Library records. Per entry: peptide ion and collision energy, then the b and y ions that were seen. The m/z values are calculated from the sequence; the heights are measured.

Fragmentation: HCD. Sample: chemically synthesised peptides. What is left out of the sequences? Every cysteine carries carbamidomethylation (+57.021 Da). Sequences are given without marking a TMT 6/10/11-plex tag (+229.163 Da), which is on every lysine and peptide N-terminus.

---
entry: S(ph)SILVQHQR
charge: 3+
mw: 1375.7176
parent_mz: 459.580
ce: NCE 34
mz_array: [175.12, 220.62, 284.65, 303.18, 334.19, 390.73, 397.17, 440.24, 484.20, 568.30, 597.28, 667.36, 710.37, 780.45, 809.44, 937.50]
intensity_array: [250, 180, 40, 270, 100, 60, 90, 749, 100, 999, 799, 539, 490, 150, 90, 20]
ion: ["y1", "y3(2+)", "y4(2+)", "y2", "y5(2+)", "y6(2+)", "b1", "y3", "b2", "y4", "b3", "y5", "b4", "y6", "b5", "b6"]

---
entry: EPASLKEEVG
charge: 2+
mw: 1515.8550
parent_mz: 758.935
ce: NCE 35
mz_array: [359.21, 456.27, 527.30, 542.84, 579.83, 607.36, 614.33, 671.88, 721.42, 727.42, 790.45, 903.53, 990.57, 1061.60, 1158.66]
intensity_array: [999, 40, 60, 120, 80, 170, 70, 500, 210, 70, 100, 40, 70, 30, 460]
ion: ["b1", "b2", "b3", "b6(2+)", "y9(2+)", "b7(2+)", "b4", "b8(2+)", "b9(2+)", "b5", "y5", "y6", "y7", "y8", "y9"]

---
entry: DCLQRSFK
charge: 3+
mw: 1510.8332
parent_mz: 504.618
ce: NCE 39
mz_array: [262.18, 305.69, 345.20, 376.28, 383.74, 447.77, 451.74, 495.26, 505.23, 523.34, 568.79, 584.33, 610.38, 618.31, 746.37, 902.47]
intensity_array: [40, 20, 559, 729, 90, 90, 340, 90, 529, 559, 110, 999, 869, 549, 190, 10]
ion: ["y2(2+)", "y3(2+)", "b1", "y1", "y4(2+)", "y5(2+)", "b5(2+)", "b6(2+)", "b2", "y2", "b7(2+)", "y7(2+)", "y3", "b3", "b4", "b5"]

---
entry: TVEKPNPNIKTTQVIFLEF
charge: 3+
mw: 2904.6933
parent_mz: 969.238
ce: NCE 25
mz_array: [784.47, 1119.67, 1176.22]
intensity_array: [999, 250, 500]
ion: ["y11(2+)", "b14(2+)", "b15(2+)"]

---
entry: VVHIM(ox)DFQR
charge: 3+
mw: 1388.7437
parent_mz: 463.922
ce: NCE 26
mz_array: [175.12, 283.19, 329.24, 339.73, 413.20, 413.25, 428.31, 450.25, 470.76, 481.73, 544.29, 565.27, 565.37, 712.31, 825.39]
intensity_array: [100, 849, 50, 200, 250, 100, 549, 250, 200, 50, 100, 350, 999, 500, 150]
ion: ["y1", "b3(2+)", "b1", "b4(2+)", "y6(2+)", "b5(2+)", "b2", "y3", "b6(2+)", "y7(2+)", "b7(2+)", "y4", "b3", "y5", "y6"]